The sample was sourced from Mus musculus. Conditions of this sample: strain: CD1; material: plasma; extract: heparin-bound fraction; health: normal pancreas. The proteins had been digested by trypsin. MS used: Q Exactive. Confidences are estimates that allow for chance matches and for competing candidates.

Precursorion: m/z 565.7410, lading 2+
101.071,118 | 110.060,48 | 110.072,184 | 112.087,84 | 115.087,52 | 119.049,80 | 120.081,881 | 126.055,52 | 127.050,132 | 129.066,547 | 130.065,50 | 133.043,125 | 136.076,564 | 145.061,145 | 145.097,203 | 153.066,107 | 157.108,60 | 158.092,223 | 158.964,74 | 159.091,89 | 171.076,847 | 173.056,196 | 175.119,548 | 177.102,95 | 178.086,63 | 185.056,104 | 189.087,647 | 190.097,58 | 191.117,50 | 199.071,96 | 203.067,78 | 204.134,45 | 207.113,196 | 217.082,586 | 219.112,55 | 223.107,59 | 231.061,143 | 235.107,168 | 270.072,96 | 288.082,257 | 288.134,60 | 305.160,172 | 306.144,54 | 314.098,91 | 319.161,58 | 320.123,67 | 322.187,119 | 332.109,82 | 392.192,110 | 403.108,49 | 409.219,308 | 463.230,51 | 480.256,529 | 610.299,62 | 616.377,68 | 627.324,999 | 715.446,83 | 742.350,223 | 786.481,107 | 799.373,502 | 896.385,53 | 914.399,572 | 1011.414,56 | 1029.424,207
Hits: {"TDN(deam)GDFASFR": "very strong, 99%"}
Modified residues: deamidation on N3
Matched intensity: 68%
Protein match: Histidine-rich glycoprotein (Hrg, Q9ESB3)
Residues: 165-174
Annotation: y1 +R at 175.12, y2 +F at 322.19, y3 +S at 409.22, y4 +A at 480.26, y5 +F at 627.32, y6 +D at 742.35, y7 +G at 799.37, y8 +N(deam) at 914.40, y9 +D at 1029.42, b2 +TD at 217.08, b3 +N(deam) at 332.11, y1-H2O at 157.11, y1-NH3 at 158.09, y2-NH3 at 305.16, y3-NH3 at 392.19, y4-NH3 at 463.23, y5-NH3 at 610.30, y8-H2O at 896.39, y9-H2O at 1011.41, b2-H2O at 199.07, b3-H2O at 314.10, a2 at 189.09, internal-N(deam)G-CO at 145.06, internal-N(deam)G at 173.06, internal-FA-CO at 191.12, internal-DN(deam)-CO at 203.07, internal-SF-CO at 207.11, internal-FA at 219.11, internal-DN(deam) at 231.06, internal-SF at 235.11, internal-DN(deam)G at 288.08, internal-FAS-H2O at 288.13, internal-FAS at 306.14, internal-GDF at 320.12, internal-DN(deam)GD at 403.11, R-NH3 immonium at 112.09, F immonium at 120.08